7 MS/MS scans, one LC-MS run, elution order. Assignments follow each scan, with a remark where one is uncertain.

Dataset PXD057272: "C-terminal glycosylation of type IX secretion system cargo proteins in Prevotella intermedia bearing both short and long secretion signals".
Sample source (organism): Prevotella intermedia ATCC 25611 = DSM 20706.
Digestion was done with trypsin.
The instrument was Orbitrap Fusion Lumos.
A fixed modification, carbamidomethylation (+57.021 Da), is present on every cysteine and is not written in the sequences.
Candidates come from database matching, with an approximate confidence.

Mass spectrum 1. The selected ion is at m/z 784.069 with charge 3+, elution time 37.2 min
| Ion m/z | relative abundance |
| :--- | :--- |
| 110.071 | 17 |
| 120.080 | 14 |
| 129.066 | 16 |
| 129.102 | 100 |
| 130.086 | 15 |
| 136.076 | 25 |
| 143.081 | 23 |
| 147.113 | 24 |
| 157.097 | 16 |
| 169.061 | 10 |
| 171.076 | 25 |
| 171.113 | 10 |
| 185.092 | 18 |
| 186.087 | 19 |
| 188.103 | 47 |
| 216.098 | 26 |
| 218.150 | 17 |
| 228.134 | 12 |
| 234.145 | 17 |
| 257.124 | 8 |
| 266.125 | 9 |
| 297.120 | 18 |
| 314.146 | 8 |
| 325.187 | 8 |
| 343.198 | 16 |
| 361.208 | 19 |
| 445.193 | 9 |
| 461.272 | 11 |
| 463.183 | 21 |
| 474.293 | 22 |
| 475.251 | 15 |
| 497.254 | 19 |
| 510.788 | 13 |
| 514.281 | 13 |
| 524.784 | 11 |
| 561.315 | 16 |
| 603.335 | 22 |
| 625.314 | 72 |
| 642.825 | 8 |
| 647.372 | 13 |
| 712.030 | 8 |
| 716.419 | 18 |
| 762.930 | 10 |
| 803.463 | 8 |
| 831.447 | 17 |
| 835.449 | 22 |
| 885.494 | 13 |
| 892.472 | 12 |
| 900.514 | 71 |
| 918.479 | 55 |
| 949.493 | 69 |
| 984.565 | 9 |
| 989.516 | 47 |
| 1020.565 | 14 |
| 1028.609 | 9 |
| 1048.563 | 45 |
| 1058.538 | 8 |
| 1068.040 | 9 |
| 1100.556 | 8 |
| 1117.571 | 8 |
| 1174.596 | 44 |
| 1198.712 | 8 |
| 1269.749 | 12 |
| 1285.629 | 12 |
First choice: VM[+15.9949]IHQPLGGVQGQASDIEIE[+14.0157]AK
Match confidence: 80%
Alternative assignments: VMIH[+15.9949]QPLGGVQGQASDIEIE[+14.0157]AK (10%)
Same sequence; the site is what is uncertain.
Fragment annotation, taking the likeliest candidate: 147.11 is y1, 218.15 is y2, 361.21 is y3, 474.29 is y4, 603.34 is y5, 716.42 is y6, 831.45 is y7, 918.48 is y8, 989.52 is y9, 1117.57 is y10, 1174.60 is y11, 497.25 is b4, 625.31 is b5, 835.45 is b7, 892.47 is b8, 949.49 is b9, 475.25 is b9^2, 1048.56 is b10, 524.78 is b10^2, 129.10 is y1-18, 130.09 is y1-17, 343.20 is y3-18, 1100.56 is y10-17, 1285.63 is y12-17, 642.83 is y12-18^2, 561.32 is b5-64, 885.49 is b9-64, 984.57 is b10-64, 1020.57 is a10, 157.10 is internal GV, 171.11 is internal LG, 186.09 is internal QG, 228.13 is internal VQ, 257.12 is internal GQA, 266.13 is internal HQ, 314.15 is internal QGQ, 325.19 is internal PLGG, 445.19 is internal SDIE, 110.07 is imm H

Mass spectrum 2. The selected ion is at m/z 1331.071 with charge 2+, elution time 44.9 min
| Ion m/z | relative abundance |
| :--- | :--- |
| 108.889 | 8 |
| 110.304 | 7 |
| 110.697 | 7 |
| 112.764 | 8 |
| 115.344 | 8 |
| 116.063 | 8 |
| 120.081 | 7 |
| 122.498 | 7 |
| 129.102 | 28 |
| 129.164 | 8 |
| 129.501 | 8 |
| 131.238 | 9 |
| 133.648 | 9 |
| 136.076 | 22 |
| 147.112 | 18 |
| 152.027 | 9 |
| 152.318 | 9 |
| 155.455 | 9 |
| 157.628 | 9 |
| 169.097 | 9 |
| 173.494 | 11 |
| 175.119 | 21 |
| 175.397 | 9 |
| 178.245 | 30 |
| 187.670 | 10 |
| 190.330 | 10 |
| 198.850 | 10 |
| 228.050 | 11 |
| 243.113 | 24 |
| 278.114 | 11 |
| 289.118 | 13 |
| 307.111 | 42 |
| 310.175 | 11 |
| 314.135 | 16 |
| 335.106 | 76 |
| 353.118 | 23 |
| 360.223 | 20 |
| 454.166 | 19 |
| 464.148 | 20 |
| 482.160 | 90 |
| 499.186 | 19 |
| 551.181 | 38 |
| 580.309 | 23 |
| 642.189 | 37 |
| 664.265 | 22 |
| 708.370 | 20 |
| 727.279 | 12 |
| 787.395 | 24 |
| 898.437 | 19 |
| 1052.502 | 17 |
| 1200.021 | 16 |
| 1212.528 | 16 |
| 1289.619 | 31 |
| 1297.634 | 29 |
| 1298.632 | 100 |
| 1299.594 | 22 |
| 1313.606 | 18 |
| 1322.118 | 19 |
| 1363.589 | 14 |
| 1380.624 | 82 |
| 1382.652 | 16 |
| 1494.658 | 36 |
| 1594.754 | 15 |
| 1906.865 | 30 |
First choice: [+42.0106]-M[+15.9949]YECLPTDVNPACTNEQGYNVK
Match confidence: 85%
Alternative assignments: another sequence or form (15%)
PTMs: acetylation on the N-terminus and oxidation on M1
Share of listed intensity explained: 47%
Bond coverage: 12 of 21
Fragment annotation: 147.11 is y1, 360.22 is y3, 580.31 is y5, 708.37 is y6, 1052.50 is y9, 1212.53 is y10, 1380.62 is y12, 1494.66 is y13, 1906.87 is y17, 353.12 is b2, 482.16 is b3, 642.19 is b4, 129.10 is y1-18, 1363.59 is y12-17, 289.12 is b2-64, 335.11 is b2-18, 464.15 is b3-18, 454.17 is a3, 169.10 is internal PA, 278.11 is internal YN, 314.14 is internal PTD, 136.08 is imm Y

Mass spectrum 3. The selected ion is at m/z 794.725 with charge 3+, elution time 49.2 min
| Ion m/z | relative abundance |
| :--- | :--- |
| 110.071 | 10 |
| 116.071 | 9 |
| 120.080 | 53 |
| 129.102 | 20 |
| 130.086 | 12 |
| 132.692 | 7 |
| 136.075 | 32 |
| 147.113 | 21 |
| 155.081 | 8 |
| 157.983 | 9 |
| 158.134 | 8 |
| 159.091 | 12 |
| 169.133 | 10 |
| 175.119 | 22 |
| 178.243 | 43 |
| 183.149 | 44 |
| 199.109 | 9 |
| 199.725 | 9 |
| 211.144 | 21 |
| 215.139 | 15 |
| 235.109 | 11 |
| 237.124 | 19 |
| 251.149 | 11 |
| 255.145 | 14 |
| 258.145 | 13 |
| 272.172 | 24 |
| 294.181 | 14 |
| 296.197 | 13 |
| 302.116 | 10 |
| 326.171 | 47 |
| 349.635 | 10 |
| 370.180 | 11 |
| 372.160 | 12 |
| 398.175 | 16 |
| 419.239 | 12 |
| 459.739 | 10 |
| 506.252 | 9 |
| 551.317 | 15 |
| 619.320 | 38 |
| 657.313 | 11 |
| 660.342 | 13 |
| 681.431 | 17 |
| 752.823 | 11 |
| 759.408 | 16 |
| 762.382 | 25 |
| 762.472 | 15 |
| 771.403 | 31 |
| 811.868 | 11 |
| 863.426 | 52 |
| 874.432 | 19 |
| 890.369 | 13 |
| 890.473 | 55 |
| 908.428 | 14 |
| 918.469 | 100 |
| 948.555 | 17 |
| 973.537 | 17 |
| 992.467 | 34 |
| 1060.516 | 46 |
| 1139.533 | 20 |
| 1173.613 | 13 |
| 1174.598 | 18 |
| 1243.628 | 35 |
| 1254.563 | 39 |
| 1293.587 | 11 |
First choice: IVRDETGFPLDFETE[+14.0157]GE[+14.0157]FPR
Match confidence: 90%
Alternative assignments: none found
PTMs: methylation on E15 and methylation on E17
Share of listed intensity explained: 46%
Bond coverage: 11 of 19
Fragment annotation: 175.12 is y1, 272.17 is y2, 419.24 is y3, 619.32 is y5, 762.38 is y6, 863.43 is y7, 992.47 is y8, 1139.53 is y9, 1254.56 is y10, 771.40 is b7, 918.47 is b8, 459.74 is b8^2, 1243.63 is b11, 255.15 is y2-17, 890.47 is a8, 326.17 is internal PLD, 120.08 is imm F

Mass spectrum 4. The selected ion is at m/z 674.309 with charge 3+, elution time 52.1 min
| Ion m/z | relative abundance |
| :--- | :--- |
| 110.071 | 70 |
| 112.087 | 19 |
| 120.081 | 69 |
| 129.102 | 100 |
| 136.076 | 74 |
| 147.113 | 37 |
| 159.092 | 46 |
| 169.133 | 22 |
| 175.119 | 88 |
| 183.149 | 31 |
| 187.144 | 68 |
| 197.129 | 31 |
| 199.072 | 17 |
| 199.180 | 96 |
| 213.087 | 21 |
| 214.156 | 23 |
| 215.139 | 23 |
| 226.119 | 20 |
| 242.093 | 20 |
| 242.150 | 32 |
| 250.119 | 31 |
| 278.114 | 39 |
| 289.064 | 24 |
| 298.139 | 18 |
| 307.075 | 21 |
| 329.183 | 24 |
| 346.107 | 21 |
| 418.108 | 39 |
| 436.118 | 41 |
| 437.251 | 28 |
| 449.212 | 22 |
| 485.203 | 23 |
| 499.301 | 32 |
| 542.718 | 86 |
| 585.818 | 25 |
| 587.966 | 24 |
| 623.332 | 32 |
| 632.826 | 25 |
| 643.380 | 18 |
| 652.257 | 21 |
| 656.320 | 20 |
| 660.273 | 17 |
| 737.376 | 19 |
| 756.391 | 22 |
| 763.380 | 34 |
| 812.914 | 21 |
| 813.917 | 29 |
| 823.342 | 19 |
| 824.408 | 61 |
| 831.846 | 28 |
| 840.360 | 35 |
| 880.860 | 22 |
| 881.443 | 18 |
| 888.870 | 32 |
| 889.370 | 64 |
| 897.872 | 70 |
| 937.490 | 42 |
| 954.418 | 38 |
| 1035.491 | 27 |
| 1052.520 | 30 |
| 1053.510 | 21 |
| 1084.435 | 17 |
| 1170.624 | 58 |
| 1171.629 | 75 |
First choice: LIDNFVNDDLSNWYVR with a potassium ion in place of a proton (+37.956 Da) (unlocalised)
Match confidence: 90%
Alternative assignments: none found
Fragment annotation: 175.12 is y1, 437.25 is y3, 623.33 is y4, 737.38 is y5, 824.41 is y6, 937.49 is y7, 1052.52 is y8, 660.27 is y10^2, 840.36 is y13^2, 897.87 is y14^2, 954.42 is y15^2, 1084.44 is b9, 1035.49 is y8-17, 831.85 is y13-17^2, 888.87 is y14-18^2, 889.37 is y14-17^2, 199.18 is a2, 112.09 is imm R-17, 120.08 is imm F, 136.08 is imm Y, 159.09 is imm W

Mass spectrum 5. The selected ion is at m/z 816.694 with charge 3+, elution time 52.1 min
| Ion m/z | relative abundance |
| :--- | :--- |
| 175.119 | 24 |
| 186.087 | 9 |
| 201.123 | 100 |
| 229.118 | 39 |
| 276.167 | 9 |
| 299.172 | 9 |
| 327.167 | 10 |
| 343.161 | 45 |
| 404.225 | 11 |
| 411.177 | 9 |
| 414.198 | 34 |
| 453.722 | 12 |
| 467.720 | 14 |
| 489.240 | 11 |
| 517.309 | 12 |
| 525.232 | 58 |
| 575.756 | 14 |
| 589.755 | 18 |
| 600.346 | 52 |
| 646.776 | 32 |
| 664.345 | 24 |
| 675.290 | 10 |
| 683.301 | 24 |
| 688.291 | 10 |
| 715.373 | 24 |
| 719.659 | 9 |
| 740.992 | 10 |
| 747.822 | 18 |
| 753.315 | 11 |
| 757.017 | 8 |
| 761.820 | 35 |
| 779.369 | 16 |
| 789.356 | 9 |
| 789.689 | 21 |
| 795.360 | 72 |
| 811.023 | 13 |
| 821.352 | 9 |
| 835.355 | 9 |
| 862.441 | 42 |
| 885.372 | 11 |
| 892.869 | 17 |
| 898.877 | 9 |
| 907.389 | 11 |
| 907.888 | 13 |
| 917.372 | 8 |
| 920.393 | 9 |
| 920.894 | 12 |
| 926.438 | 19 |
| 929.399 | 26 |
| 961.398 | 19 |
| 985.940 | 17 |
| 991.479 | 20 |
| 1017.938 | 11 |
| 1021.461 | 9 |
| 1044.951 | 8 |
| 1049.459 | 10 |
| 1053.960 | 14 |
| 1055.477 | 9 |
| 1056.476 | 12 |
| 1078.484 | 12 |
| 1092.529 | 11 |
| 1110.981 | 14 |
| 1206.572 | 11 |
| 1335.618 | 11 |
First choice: DLNALAQGLDENTEFDM[+15.9949]LQTR and a calcium ion in place of two protons (+37.947 Da), position not fixed by the fragments
Match confidence: 90%
Alternative assignments: none found
Fragment annotation: 175.12 is y1, 276.17 is y2, 404.23 is y3, 517.31 is y4, 664.35 is y5, 779.37 is y6, 926.44 is y7, 1055.48 is y8, 961.40 is y16^2, 1017.94 is y17^2, 229.12 is b2, 343.16 is b3, 414.20 is b4, 1049.46 is b10, 600.35 is y5-64, 715.37 is y6-64, 862.44 is y7-64, 991.48 is y8-64, 1092.53 is y9-64, 1206.57 is y10-64, 1335.62 is y11-64, 917.37 is y15-17^2, 929.40 is y16-64^2, 985.94 is y17-64^2, 1044.95 is y18-17^2, 201.12 is a2, 1021.46 is a10, 795.36 is prec-64^3, 811.02 is prec-17^3, 299.17 is internal LNA, 1056.48 is y8 isotope

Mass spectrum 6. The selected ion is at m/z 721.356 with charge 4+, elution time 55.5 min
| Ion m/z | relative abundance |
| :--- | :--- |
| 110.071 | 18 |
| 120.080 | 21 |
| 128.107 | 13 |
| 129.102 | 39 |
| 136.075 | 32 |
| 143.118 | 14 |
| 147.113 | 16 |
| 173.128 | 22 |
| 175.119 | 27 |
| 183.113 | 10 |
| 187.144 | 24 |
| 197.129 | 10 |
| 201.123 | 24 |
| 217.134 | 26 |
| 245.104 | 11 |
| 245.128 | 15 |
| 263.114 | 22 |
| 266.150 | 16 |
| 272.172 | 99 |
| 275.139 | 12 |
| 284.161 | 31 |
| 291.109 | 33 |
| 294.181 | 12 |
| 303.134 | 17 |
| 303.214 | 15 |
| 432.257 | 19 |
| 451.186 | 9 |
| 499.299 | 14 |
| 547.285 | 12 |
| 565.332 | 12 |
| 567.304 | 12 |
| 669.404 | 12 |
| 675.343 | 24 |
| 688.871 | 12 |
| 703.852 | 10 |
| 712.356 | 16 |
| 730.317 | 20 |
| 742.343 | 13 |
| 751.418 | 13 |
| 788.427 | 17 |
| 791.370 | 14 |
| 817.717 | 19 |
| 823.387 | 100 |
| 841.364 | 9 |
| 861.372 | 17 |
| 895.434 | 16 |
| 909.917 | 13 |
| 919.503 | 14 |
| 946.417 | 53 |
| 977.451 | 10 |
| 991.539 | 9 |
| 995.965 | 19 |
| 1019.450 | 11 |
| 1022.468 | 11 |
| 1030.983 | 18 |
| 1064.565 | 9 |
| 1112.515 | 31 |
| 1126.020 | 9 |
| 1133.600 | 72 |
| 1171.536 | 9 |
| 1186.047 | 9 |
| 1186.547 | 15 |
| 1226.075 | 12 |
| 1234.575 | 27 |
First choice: VTTIPFYASSSEQQIQYIIQDASVR + a potassium ion in place of a proton (+37.956 Da) (site open)
Match confidence: 40%
Alternative assignments: another sequence or form (60%)
Fragment annotation: 175.12 is y1, 432.26 is y4, 547.29 is y5, 675.34 is y6, 788.43 is y7, 1064.57 is y9, 1030.98 is y18^2, 1112.52 is y19^2, 1186.05 is y20^2, 1234.58 is y21^2, 201.12 is b2, 1022.47 is y18-17^2, 1226.08 is y21-17^2, 183.11 is b2-18, 284.16 is b3-18, 173.13 is a2, 120.08 is imm F, 136.08 is imm Y, 1186.55 is y20^2 isotope

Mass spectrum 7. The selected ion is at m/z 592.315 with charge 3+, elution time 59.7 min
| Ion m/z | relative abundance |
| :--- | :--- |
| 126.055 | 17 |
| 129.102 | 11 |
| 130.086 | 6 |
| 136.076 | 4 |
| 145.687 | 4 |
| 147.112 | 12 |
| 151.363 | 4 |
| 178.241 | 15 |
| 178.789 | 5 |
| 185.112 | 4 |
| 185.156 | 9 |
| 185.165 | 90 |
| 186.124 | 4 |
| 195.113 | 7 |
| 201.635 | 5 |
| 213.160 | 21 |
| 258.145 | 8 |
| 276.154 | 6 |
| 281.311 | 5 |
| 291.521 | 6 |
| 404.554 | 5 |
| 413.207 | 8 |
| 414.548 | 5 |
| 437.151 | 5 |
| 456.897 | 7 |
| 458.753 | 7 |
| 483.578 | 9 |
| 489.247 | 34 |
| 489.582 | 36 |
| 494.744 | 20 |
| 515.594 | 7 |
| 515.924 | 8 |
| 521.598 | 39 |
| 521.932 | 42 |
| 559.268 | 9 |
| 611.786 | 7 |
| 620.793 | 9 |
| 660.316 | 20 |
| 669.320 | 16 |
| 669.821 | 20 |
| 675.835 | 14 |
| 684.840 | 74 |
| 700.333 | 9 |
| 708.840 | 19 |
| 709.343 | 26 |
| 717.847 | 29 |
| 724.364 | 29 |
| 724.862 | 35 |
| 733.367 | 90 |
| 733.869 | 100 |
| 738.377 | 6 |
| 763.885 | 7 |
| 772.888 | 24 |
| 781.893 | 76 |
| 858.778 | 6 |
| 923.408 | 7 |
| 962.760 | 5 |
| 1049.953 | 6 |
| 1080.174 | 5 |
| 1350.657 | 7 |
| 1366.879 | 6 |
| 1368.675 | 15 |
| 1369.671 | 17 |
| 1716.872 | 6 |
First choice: LVPPPLAFDVLEAVEK plus a calcium ion in place of two protons (+37.947 Da), site not determined
Match confidence: 40%
Alternative assignments: another sequence or form (60%)
Fragment annotation: 147.11 is y1, 276.15 is y2, 413.21 is y7^2, 1368.68 is y12, 684.84 is y12^2, 733.37 is y13^2, 489.25 is y13^3, 781.89 is y14^2, 521.60 is y14^3, 213.16 is b2, 129.10 is y1-18, 130.09 is y1-17, 258.15 is y2-18, 923.41 is y8-17, 1350.66 is y12-18, 675.84 is y12-18^2, 724.36 is y13-18^2, 724.86 is y13-17^2, 772.89 is y14-18^2, 185.17 is a2, 195.11 is internal PP, 489.58 is y13^3 isotope, 521.93 is y14^3 isotope, 733.87 is y13^2 isotope, 1369.67 is y12 isotope